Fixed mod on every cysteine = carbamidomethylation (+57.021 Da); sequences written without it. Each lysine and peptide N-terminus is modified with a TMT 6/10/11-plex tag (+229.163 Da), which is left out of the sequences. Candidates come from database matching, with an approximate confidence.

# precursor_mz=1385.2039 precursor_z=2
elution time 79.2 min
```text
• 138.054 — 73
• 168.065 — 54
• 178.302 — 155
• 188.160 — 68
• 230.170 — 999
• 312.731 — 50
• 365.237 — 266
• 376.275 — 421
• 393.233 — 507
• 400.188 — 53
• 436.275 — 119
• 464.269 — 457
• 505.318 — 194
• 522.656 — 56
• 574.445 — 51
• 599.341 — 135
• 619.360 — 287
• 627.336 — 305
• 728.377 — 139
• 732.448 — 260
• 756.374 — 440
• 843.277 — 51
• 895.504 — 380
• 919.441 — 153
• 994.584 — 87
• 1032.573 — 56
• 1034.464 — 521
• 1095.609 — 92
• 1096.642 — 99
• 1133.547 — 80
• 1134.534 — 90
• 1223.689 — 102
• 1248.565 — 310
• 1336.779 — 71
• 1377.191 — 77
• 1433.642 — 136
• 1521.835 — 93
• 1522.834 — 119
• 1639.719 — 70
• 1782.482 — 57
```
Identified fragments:
- 376.275: y1 +K
- 505.318: y2 +E
- 619.360: y3 +N
- 732.448: y4 +L
- 895.504: y5 +Y
- 994.584: y6 +V
- 1095.609: y7 +T
- 1223.689: y8 +Q
- 1336.779: y9 +L
- 1521.835: y11 +GQ
- 393.233: b1 +Y
- 464.269: b2 +A
- 627.336: b3 +Y
- 756.374: b4 +E
- 919.441: b5 +Y
- 1034.464: b6 +D
- 1133.547: b7 +V
- 1248.565: b8 +D
- 1433.642: b10 +GQ
- 365.237: a1
- 436.275: a2
- 599.341: a3
- 728.377: a4
- 230.170: whole tag
- 1522.834: y11 iso1
Assignment: YAYEYDVDGQLQTVYLNEK (prob. 99%)
Mods: only the fixed ones | Elemental formula: C121[13C]8H191N25[15N]2O40 | Monoisotopic mass: 2768.3951 Da | Mass error: -0.7 ppm | Explained intensity: 86% | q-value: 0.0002 | Measured neutral mass: 2768.393 Da

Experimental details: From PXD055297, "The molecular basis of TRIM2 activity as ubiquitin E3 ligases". Species in the dataset: Homo sapiens and Mus musculus. Sample details: method: TMT isobaric labelling, high pH reversed-phase fractionation, nanoLC-MS/MS DDA; fraction: fraction 10. The enzyme used for digestion was trypsin. Note that fragmentation was by HCD.